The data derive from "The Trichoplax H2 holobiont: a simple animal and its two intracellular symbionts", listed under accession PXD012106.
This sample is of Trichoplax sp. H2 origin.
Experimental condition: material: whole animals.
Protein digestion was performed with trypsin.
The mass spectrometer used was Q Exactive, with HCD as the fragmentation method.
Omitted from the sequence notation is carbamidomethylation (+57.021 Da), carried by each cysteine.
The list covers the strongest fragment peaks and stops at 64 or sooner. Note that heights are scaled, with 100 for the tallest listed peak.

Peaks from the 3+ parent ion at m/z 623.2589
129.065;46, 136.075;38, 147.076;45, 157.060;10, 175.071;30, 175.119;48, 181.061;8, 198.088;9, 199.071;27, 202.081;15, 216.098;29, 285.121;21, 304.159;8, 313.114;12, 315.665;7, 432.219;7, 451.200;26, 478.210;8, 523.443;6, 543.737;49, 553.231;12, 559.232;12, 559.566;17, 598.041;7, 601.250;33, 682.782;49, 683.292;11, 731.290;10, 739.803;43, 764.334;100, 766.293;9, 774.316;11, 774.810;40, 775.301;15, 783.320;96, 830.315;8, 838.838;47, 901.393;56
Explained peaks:
mz,ion
764.334,y6
783.320,y13++
901.393,y7
543.737,y9++
682.782,y11++
175.119,y1
838.838,y14-NH3++
147.076,a2
739.803,y12++
774.810,y13-NH3++
136.075,imm(Y)
601.250,y10++
175.071,b2
216.098,int SQ
451.200,y7++
285.121,b3-H2O
202.081,int SN
774.316,y13-H2O++
157.060,b2-H2O
731.290,y12-NH3++
198.088,int SQ-H2O
478.210,y8-NH3++
304.159,y2
432.219,y3
Proposed sequence: SSQSNYDNAHSNMQER (0.99)
Modifications: none | Chemical formula: C72H110N26O31S | Theoretical neutral mass: 1866.7551 Da | Precursor error: -0.1 ppm | Matched intensity: 81% | Bond coverage: 11 of 15 | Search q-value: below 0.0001 | Protein match: Uncharacterized protein (TRIADDRAFT_58711, B3S3G3) | Protein positions: 79-94 | Precursor neutral mass: 1866.755 Da | Stretches of unproven order: N8-A9, S11-M13